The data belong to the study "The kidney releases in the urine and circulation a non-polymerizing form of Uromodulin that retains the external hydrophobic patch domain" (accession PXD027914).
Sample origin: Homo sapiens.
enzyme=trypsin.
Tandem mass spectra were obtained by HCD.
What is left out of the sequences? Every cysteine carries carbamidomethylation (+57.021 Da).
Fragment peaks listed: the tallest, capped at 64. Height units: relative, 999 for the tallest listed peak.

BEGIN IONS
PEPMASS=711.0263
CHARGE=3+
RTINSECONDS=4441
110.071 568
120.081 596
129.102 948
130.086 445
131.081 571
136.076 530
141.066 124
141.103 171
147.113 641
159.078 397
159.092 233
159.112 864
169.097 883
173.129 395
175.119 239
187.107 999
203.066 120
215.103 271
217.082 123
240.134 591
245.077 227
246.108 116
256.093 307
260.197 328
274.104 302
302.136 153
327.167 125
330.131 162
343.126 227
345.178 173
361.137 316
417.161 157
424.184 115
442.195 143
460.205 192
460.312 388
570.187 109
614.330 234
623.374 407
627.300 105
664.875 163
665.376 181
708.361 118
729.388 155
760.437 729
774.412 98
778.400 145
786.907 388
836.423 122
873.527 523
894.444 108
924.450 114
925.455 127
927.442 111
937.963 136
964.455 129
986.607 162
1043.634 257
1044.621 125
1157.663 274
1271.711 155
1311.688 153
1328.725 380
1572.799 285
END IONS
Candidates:
#1 VSASDVDEGNNGLIHYSIIK | 0.99
Mods: none; Error: -1.1 ppm; Matched intensity: 83%; Backbone bonds with an ion: 16 of 19; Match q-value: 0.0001; Source protein: Protocadherin Fat 4 (FAT4, Q6V0I7); Position in protein: 1232-1251; Stretches of unproven order: V1-S2, A3-S4, S17-I18
Fragment matches:
- Imm-H, 110.071
- y1-H2O, 129.102
- y1-NH3, 130.086
- internal-SA-CO, 131.081
- Imm-Y, 136.076
- internal-SA-H2O, 141.066
- y1, 147.113
- internal-SA, 159.078
- a2, 159.112
- b2-H2O, 169.097
- b2, 187.107
- internal-SD, 203.066
- internal-DV, 215.103
- internal-DE-CO, 217.082
- b3-H2O, 240.134
- internal-DE, 245.077
- internal-SAS, 246.108
- internal-ASD-H2O, 256.093
- y2, 260.197
- internal-ASD, 274.104
- internal-SDV, 302.136
- b4-H2O, 327.167
- internal-DVD, 330.131
- b4, 345.178
- internal-SASD, 361.137
- internal-SDVD, 417.161
- b5-H2O, 442.195
- b5, 460.205
- y4, 460.312
- y5, 623.374
- y12++, 664.875
- y12++ M+1, 665.376
- y13++, 729.388
- y6, 760.437
- y14-NH3++, 778.400
- y14++, 786.907
- y15++, 836.423
- y7, 873.527
- b18-H2O++, 927.442
- y18-NH3++, 964.455
- y8, 986.607
- y9, 1043.634
- y10, 1157.663
- y11, 1271.711
- y12-NH3, 1311.688
- y12, 1328.725
- y14, 1572.799